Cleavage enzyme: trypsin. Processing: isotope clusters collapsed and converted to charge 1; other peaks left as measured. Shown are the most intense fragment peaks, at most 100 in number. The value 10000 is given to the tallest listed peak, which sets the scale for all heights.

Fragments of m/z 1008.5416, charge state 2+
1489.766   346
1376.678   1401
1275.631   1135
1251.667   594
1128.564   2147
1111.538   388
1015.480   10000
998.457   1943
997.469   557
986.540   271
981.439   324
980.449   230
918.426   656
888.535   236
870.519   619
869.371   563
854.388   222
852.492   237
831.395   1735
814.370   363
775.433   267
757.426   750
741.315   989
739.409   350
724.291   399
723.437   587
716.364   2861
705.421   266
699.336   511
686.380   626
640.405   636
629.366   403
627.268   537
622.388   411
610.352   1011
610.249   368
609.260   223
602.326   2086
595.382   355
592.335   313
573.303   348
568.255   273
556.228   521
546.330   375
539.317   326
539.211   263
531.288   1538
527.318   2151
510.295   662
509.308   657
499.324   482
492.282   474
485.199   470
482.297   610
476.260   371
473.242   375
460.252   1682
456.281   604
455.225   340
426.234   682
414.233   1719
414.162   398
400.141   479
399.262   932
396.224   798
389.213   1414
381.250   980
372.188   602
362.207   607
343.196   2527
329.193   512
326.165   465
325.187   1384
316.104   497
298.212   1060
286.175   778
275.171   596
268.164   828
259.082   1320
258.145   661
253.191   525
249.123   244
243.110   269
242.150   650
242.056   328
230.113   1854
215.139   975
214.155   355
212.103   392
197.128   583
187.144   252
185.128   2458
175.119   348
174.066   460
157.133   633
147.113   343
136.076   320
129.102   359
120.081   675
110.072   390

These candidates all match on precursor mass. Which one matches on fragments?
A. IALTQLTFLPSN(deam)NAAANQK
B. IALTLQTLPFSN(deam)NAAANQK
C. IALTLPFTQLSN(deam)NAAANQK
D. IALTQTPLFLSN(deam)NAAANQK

IALTQLTFLPSN(deam)NAAANQK, option A. b and y ions matched: 19 for A, 15 for B, 12 for C and 14 for D.

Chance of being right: 90%
Other candidates: IALTQLTFLPSNN(deam)AAANQK (5%)
Peak identities (best match):
120.081  F immonium
129.102  y1-H2O
147.113  y1
157.133  a2
185.128  b2
187.144  internal LT-CO
197.128  internal LT-H2O
212.103  internal TQ-H2O
214.155  internal QL-CO
215.139  internal LT
230.113  internal TQ
242.150  internal QL
243.110  internal NQ
249.123  internal TF
258.145  y2-NH3
268.164  internal ALT-H2O
275.171  y2
286.175  internal ALT
298.212  b3
325.187  internal LTQ-H2O
343.196  internal LTQ
362.207  internal LTF
372.188  y3-NH3
381.250  b4-H2O
389.213  y3
399.262  b4
414.162  internal PSN(deam)N
414.233  internal ALTQ
456.281  internal LTQL
460.252  y4
485.199  internal PSN(deam)NA
499.324  a5
509.308  b5-H2O
510.295  b5-NH3
527.318  b5
531.288  y5
602.326  y6
622.388  b6-H2O
640.405  b6
699.336  y7-NH3
716.364  y7
723.437  b7-H2O
814.370  y8-NH3
831.395  y8
918.426  y9
997.469  y10-H2O
998.457  y10-NH3
1015.480  y10
1111.538  y11-NH3
1128.564  y11
1275.631  y12
1376.678  y13
1489.766  y14